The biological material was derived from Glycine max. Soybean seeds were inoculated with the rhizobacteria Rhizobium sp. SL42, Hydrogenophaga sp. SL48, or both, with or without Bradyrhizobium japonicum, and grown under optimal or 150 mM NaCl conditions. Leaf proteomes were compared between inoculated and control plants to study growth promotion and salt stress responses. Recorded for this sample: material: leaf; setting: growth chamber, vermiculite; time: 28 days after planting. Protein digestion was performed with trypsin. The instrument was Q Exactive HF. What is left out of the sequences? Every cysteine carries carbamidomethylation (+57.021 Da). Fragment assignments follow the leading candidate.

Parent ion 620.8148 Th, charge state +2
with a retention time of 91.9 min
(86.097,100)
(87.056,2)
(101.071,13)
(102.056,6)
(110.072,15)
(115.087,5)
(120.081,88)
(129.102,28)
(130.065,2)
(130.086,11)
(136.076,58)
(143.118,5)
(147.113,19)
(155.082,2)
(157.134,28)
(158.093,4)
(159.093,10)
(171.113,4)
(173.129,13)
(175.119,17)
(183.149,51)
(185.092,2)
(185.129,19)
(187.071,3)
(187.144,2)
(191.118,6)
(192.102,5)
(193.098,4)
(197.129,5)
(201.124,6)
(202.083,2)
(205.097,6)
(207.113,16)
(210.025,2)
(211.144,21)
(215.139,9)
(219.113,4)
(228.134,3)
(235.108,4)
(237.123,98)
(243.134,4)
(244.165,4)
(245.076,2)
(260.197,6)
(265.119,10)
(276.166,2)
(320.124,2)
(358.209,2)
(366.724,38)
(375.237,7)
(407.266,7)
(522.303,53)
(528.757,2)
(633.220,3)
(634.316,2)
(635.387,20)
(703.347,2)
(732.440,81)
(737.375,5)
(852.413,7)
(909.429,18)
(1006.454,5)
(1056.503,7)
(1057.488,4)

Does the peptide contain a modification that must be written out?
No modifications to list.

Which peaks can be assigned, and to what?
86.097 immonium L/I | 87.056 immonium N | 102.056 immonium E | 120.081 immonium F | 129.102 y1-H2O | 130.086 y1-NH3 | 147.113 y1 | 157.134 a2 | 185.129 b2 | 260.197 y2 | 320.124 internal-FGD | 407.266 y3 | 528.757 y9++ | 852.413 y7 | 909.429 y8 | 1056.503 y9

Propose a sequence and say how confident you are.
LAFGDNSEFIK (confident)

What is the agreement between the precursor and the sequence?
The error is +1.2 ppm relative to the theoretical m/z of 620.8141.

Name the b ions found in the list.
b2.

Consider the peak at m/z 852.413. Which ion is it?
The ion y7 gives the peak at m/z 852.413; it corresponds to the last 7 residues (DNSEFIK), charge 1+.

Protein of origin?
Aspartate aminotransferase (LOC547813, A0A0R0JTF7), residues 108 to 118; it is shared, with other genes numbering 1.